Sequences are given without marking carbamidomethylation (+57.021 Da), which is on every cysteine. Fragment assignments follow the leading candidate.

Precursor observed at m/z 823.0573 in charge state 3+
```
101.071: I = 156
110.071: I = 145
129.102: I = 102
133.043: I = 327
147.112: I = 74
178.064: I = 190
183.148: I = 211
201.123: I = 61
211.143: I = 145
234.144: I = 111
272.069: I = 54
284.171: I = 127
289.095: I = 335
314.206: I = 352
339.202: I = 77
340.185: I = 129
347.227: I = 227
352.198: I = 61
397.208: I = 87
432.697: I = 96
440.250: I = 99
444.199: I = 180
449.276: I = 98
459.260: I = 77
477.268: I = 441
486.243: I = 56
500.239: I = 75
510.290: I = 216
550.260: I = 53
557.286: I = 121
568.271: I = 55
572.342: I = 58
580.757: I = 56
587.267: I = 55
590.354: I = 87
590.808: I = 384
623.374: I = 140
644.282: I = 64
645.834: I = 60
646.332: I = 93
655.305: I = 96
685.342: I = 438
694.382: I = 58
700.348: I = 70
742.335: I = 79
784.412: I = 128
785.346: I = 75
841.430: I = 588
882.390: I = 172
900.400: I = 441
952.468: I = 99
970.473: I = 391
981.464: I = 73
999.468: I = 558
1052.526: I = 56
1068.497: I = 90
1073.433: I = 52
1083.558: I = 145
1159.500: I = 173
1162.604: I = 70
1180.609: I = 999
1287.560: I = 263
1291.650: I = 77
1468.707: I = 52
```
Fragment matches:
ion	m/z
y1 +K	147.112
y2 +H	284.171
y3 +C	444.199
y4 +L	557.286
y6 +GA	685.342
y7 +V	784.412
y8 +G	841.430
y9 +E	970.473
y10 +L	1083.558
y11 +P	1180.609
y11^2	590.808
y13 +CQ	1468.707
b3 +ITH	352.198
b5 +SE	568.271
b6 +S	655.305
b7 +S	742.335
b9 +TG	900.400
b10 +V	999.468
b10^2	500.239
b11 +C	1159.500
b12 +Q	1287.560
b12^2	644.282
y1-H2O	129.102
y9-H2O	952.468
y11-H2O	1162.604
y12-NH3	1291.650
y12-H2O^2	645.834
b5-H2O	550.260
b9-H2O	882.390
b10-H2O	981.464
internal-PL-CO	183.148
internal-PL	211.143
internal-CQ	289.095
internal-QPL	339.202
internal-PLE	340.185
internal-PLEG	397.208
immonium Q	101.071
immonium H	110.071
immonium C(cam)	133.043
y12-H2O^2 isotope	646.332
Possible peptides: {"ITHSESSTGVCQPLEGVGALCHK": "90%"}
Modifications: only the fixed ones
Chemical formula: C102H167N31O36S2
Explained intensity: 73%
Bond coverage: 17 of 22
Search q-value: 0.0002
Protein match: Alanine--glyoxylate aminotransferase (LOC116300507, A0A6P8I9I0)
Neutral mass: 2466.150 Da
Termini: one end was not made by the enzyme

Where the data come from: Sample from Actinia fragacea. The peptides come from proteins digested with trypsin. The mass spectrometer used for acquisition was Q Exactive HF.